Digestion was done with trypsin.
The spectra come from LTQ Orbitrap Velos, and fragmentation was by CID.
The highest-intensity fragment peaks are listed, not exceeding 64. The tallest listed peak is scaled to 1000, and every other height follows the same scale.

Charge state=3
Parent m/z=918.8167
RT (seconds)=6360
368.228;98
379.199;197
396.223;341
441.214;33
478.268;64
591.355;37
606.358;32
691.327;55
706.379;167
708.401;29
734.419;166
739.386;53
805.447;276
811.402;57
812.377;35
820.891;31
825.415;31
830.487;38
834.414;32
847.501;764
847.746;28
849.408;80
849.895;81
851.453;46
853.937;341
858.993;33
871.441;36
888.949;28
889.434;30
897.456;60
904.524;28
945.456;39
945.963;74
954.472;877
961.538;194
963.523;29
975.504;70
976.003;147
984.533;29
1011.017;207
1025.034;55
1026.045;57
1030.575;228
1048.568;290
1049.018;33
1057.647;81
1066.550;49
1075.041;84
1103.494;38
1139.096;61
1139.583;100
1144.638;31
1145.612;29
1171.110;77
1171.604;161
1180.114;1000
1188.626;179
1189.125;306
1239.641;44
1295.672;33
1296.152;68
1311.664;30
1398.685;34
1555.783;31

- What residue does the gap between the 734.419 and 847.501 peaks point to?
  The observed gap, 113.082, agrees with the residue mass of leucine or isoleucine (L/I), 113.084.

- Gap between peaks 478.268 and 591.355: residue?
  The gap amounts to 113.087; the matching residue is leucine or isoleucine (L/I) at residue mass 113.084.

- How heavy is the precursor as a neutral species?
  Neutral mass: 2753.428 Da; formula: (m/z − 1.00728) × 3.

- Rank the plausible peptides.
  ANPIPIQIPIGSEDNFSGVVDLVTMK
Estimated probability: 99%

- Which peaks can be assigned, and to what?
  - 368.228: a4
- 379.199: y3
- 396.223: b4
- 478.268: y4
- 591.355: y5
- 606.358: b6
- 706.379: y6
- 734.419: b7
- 805.447: y7
- 812.377: y15-NH3++
- 820.891: y15++
- 847.501: b8
- 849.408: y16++
- 904.524: y8
- 945.456: y18-H2O++
- 945.963: y18-NH3++
- 954.472: y18++
- 961.538: y9
- 1011.017: y19++
- 1048.568: y10
- 1057.647: b10
- 1075.041: y20++
- 1171.110: y22-H2O++
- 1171.604: y22-NH3++
- 1180.114: y22++